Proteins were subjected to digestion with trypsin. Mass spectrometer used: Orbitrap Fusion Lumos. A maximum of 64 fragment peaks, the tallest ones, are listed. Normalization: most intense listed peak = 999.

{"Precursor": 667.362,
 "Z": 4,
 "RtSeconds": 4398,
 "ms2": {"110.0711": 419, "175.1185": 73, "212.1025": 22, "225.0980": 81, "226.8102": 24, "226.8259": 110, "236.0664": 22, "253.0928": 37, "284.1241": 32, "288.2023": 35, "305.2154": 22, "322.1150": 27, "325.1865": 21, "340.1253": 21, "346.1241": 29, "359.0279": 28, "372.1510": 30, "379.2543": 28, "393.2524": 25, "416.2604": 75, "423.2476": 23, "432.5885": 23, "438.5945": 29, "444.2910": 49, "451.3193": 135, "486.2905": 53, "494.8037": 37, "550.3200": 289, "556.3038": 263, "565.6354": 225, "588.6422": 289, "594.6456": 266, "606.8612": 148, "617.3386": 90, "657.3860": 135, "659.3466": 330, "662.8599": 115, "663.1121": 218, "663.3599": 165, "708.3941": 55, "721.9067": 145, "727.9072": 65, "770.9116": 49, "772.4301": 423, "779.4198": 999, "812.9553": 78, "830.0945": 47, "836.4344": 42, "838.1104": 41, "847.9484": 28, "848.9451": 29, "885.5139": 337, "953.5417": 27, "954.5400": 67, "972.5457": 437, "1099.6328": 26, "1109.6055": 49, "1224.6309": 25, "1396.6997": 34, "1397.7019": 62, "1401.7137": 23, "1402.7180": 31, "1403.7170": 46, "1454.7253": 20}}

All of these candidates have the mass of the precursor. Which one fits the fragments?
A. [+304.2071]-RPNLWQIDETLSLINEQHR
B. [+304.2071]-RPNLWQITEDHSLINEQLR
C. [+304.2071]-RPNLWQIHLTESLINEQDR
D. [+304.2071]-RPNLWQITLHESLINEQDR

Final answer: B, [+304.2071]-RPNLWQITEDHSLINEQLR.

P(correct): 99%
Peak annotations: b10^2+ (779.42); y8 (972.55); y6 (772.43); imm. H (110.07); y7 (885.51); y5 (659.35); b6^2+ (550.32); b12^3+ (594.65); b11^3+ (565.64); parent-NH3^4+ (663.11); parent-NH3^4+ iso1 (663.36); b7^2+ (606.86); b9^2+ (721.91); b8^2+ (657.39); parent-H2O^4+ (662.86); HS internal (225.10); y3 (416.26); y1 (175.12); b5-NH3 (954.54); b5^2+ (486.29); y9 (1109.61); b10-NH3^2+ (770.91); DH internal (253.09); y2 (288.20); NEQ internal (372.15); TED internal (346.12); b11^2+ (847.95); DHS-H2O internal (322.12); b6 (1099.63); b4^2+ (393.25); y10 (1224.63); PN internal (212.10); intact tag (305.22); PNL internal (325.19); DHS internal (340.13); y12 (1454.73)